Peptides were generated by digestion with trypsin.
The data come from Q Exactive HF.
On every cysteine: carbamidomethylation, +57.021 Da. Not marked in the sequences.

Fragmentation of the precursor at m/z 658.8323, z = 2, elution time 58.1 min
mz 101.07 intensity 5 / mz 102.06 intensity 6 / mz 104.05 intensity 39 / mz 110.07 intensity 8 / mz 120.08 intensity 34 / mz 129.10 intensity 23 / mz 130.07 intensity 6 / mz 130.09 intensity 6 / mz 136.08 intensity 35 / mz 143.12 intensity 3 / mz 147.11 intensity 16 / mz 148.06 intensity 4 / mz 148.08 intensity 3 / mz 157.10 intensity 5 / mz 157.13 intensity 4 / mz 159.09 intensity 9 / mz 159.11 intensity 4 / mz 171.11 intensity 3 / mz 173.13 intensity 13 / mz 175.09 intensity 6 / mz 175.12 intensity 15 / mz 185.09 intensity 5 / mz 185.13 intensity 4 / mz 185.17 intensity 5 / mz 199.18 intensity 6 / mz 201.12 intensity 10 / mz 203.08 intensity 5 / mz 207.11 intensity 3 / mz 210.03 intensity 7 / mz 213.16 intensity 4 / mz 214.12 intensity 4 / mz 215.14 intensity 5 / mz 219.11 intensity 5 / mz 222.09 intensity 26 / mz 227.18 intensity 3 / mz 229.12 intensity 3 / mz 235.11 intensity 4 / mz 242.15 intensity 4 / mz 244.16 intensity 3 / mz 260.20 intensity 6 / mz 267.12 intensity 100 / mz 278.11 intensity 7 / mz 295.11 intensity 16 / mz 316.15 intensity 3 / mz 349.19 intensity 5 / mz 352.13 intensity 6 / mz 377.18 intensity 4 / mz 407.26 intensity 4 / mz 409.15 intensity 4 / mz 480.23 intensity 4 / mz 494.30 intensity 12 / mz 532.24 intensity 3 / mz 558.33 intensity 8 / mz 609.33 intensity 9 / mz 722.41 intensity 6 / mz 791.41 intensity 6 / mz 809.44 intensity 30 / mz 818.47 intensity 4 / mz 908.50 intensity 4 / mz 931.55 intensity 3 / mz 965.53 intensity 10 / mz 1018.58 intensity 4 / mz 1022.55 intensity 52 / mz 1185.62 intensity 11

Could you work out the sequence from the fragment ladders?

Taking the precursor at m/z 658.8323 with its charge of 2+, we get a neutral mass of 1315.650 Da.

y ladder from the C-terminus, baseline water + proton = 19.018:
y1 147.11: +128.09 = K
y2 260.20: +113.09 = L/I
y3 407.26: +147.06 = F
y4 494.30: +87.04 = S
y5 609.33: +115.03 = D
y6 722.41: +113.08 = L/I
y7 809.44: +87.03 = S
y8 908.50: +99.06 = V
y9 965.53: +57.03 = G
y10 1022.55: +57.02 = G
y11 1185.62: +163.07 = Y
End of the y ladder to MH+: 131.04 = M

We read the b series from the N-terminus, starting from a proton (1.007):
b2 295.11: +294.10 = maybe F + M(+15.99), or M + Y; order not shown
b3 352.13: +57.02 = G
b4 409.15: +57.02 = G

Spectrum assigned to MYGGVSLDSFLK (calc. 1315.648 Da). The steps do not tell L from I, so the letters chosen there are not shown by the ladders.

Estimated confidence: secure
Ion assignments: 104.05: imm(M); 120.08: imm(F); 129.10: y1-H2O; 130.09: y1-NH3; 136.08: imm(Y); 147.11: y1; 157.10: int. GV; 173.13: int. SL-CO; 201.12: int. SL; 207.11: int. SF-CO; 214.12: int. GGV; 229.12: int. LD; 235.11: int. SF; 260.20: y2; 267.12: a2; 278.11: int. YGG; 295.11: b2; 316.15: int. SLD; 352.13: b3; 377.18: int. YGGV; 407.26: y3; 409.15: b4; 494.30: y4; 609.33: y5; 722.41: y6; 809.44: y7; 908.50: y8; 965.53: y9; 1022.55: y10; 1185.62: y11